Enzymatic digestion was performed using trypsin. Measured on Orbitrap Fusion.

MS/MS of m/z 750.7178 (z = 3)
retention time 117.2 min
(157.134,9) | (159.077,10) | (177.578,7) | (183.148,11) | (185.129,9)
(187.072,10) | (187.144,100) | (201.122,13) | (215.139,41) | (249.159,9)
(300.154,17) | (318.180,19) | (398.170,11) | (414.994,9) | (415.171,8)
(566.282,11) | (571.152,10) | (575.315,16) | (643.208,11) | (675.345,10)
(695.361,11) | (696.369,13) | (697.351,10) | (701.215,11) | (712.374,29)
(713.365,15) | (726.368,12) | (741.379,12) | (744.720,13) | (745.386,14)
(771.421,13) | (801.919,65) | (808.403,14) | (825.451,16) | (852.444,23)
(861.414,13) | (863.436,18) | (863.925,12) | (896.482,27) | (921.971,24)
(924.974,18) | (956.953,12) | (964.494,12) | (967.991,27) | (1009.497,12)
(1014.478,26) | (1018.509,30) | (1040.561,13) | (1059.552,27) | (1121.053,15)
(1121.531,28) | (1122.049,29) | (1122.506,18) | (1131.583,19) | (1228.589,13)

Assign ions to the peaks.
internal AI-CO (157.134), internal SA (159.077), internal AI (185.129), a2 (187.144), b2 (215.139), y3 (318.180), y6 (575.315), y7 (712.374), prec-H2O+++ (744.720), b8 (745.386), y15++ (801.919), y8 (825.451), y16++ (852.444), y9 (896.482), y19++ (967.991), y20-H2O++ (1009.497), y20++ (1018.509), y10 (1059.552)

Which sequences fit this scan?
TLTSGSTPIDFAYAIHSAVGNK [very high, 99%]